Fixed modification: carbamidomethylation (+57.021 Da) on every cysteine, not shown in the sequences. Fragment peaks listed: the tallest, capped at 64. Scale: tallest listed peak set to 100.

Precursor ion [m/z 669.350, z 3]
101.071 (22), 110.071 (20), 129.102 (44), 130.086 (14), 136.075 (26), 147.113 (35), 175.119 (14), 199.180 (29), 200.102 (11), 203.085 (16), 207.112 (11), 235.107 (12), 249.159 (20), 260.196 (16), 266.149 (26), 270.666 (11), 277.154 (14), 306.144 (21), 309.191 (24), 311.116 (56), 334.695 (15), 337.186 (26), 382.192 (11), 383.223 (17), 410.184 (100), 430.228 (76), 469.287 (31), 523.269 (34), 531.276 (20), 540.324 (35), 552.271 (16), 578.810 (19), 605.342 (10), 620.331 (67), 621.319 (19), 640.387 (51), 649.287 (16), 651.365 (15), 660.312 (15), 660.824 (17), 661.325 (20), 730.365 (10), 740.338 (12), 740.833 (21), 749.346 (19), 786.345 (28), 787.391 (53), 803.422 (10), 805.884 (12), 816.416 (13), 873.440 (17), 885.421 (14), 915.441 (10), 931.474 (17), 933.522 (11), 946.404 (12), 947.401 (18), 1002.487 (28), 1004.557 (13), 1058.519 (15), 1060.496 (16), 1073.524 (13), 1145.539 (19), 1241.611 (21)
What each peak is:
147.113  y1
430.228  y4
531.276  y5
730.365  y7
787.391  y8
915.441  y9
1002.487  y10
1073.524  y11
1241.611  y13
469.287  b5
540.324  b6
270.666  b6++
334.695  b7++
383.223  b8++
933.522  b10
1004.557  b11
129.102  y1-H2O
130.086  y1-NH3
660.824  y14-H2O++
661.325  y14-NH3++
651.365  b7-NH3
266.149  int. PPA
337.186  int. PPAA
101.071  imm. Q
Sequence: RAGLAAQPPAASQGAQTPGEK (secure)
Formula: C84H140N28O29
Monoisotopic mass: 2005.0341 Da
Backbone bonds with an ion: 12 of 20
Taxon: Homo sapiens
Order not fixed by the main ion series: R1-A5, P9-A10, A15-Q16, P18-E20

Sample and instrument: Source species: Homo sapiens. Conditions of this sample: material: cell line; strain: PEO4. The enzyme used for digestion was trypsin. Ions fragmented via HCD.